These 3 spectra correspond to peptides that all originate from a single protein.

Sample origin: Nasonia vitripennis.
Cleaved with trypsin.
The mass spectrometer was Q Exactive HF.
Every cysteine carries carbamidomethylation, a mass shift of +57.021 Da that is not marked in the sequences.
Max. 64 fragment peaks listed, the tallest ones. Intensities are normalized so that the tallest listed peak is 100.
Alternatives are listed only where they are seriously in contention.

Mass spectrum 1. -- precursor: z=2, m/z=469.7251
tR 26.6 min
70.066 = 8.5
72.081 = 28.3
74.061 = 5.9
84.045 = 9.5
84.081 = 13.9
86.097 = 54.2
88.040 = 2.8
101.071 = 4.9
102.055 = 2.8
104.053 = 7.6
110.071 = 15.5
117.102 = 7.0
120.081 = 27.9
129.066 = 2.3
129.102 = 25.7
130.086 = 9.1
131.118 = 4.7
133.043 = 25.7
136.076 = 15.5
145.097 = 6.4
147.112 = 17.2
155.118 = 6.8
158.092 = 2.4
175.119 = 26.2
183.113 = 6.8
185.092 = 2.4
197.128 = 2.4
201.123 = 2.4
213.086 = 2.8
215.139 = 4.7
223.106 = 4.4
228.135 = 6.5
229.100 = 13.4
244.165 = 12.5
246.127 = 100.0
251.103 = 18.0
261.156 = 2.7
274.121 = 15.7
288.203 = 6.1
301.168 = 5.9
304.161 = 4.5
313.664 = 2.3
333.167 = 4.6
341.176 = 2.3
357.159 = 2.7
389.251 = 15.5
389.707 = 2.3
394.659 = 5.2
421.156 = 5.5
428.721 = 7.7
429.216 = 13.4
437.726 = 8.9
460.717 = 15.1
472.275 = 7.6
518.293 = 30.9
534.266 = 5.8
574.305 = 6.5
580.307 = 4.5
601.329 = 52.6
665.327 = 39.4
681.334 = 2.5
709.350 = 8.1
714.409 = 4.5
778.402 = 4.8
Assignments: 175.119 -> y1, 288.203 -> y2, 389.251 -> y3, 518.293 -> y4, 665.327 -> y5, 333.167 -> y5²⁺, 389.707 -> y6²⁺, 274.121 -> b2, 421.156 -> b3, 158.092 -> y1-NH3, 601.329 -> y5-CH4SO, 301.168 -> y5-CH4SO²⁺, 714.409 -> y6-CH4SO, 357.159 -> b3-CH4SO, 133.043 -> a1, 246.127 -> a2, 437.726 -> p-CH4SO²⁺, 460.717 -> p-H2O²⁺, 197.128 -> int(TL-H2O), 215.139 -> int(TL), 74.061 -> imm(T), 84.045 -> imm(E-H2O), 86.097 -> imm(L/I), 102.055 -> imm(E), 104.053 -> imm(M)
Peptide candidates: {"CLM(+15.99)ETLR": "99%"}

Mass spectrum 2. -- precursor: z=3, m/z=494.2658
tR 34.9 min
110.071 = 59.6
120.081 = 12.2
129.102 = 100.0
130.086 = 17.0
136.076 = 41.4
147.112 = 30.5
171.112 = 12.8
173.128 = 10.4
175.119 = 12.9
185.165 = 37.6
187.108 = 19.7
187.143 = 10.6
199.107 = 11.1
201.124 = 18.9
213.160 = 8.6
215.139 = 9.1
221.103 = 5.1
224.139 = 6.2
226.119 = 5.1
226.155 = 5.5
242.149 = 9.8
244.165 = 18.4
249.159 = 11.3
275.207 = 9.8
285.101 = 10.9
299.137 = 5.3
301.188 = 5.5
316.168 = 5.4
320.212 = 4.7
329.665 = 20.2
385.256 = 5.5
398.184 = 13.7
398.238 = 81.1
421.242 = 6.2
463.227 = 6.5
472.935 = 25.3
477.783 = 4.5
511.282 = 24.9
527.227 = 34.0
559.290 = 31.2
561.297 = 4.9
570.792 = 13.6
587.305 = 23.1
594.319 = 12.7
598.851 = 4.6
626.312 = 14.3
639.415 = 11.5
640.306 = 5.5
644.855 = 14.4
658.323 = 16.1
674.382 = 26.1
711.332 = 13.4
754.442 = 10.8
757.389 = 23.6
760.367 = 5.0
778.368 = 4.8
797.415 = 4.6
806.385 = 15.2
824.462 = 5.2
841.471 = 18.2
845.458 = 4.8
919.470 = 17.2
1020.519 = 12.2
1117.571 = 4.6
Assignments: 147.112 -> y1, 244.165 -> y2, 301.188 -> y3, 398.238 -> y4, 639.415 -> y6, 320.212 -> y6²⁺, 754.442 -> y7, 841.471 -> y8, 421.242 -> y8²⁺, 477.783 -> y9²⁺, 598.851 -> y11²⁺, 285.101 -> b2, 398.184 -> b3, 527.227 -> b4, 640.306 -> b5, 129.102 -> y1-H2O, 130.086 -> y1-NH3, 226.155 -> y2-H2O, 221.103 -> b2-CH4SO, 463.227 -> b4-CH4SO, 778.368 -> b7-CH4SO, 472.935 -> p-CH4SO³⁺, 110.071 -> imm(H)
Peptide candidates: {"HM(+15.99)IELSDKIPGPK": "99%"}

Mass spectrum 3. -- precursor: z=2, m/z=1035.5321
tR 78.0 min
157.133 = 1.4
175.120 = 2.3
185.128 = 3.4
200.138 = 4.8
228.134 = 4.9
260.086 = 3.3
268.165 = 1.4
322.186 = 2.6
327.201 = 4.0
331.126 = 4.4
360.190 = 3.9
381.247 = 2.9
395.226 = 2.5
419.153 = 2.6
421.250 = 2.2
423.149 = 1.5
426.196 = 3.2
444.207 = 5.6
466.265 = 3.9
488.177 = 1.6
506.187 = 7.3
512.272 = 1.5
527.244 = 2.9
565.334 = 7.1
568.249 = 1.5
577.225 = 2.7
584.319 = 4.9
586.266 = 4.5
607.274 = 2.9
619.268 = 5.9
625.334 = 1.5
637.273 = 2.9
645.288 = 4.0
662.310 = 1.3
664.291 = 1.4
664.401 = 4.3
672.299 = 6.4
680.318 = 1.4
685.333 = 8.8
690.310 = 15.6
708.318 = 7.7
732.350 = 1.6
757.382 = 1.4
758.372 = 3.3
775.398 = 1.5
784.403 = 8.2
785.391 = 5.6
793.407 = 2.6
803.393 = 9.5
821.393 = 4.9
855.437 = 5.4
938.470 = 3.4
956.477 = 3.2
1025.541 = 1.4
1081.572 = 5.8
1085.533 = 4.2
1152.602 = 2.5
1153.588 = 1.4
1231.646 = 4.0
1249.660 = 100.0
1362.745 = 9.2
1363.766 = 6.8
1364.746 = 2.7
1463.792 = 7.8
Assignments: 395.226 -> y3, 466.265 -> y4, 565.334 -> y5, 664.401 -> y6, 1081.572 -> y10, 1152.602 -> y11, 1249.660 -> y12, 625.334 -> y12²⁺, 1362.745 -> y13, 1463.792 -> y14, 185.128 -> b2, 444.207 -> b5, 607.274 -> b6, 708.318 -> b7, 821.393 -> b8, 1231.646 -> y12-H2O, 426.196 -> b5-H2O, 690.310 -> b7-H2O, 803.393 -> b8-H2O, 157.133 -> a2, 793.407 -> a8, 260.086 -> int(SGD), 331.126 -> int(ASGD), 423.149 -> int(SGDY), 586.266 -> int(PAGCTV)
Peptide candidates: {"LASGDYTIPAGCTVVVATFK": "99%"}

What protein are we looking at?
Cytochrome P450 (100120501, A0A7M6UVW5).

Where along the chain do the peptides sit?
HMIELSDKIPGPK (48-60), CLMETLR (415-421), LASGDYTIPAGCTVVVATFK (439-458).

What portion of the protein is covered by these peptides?
40 of 561 residues covered (7%).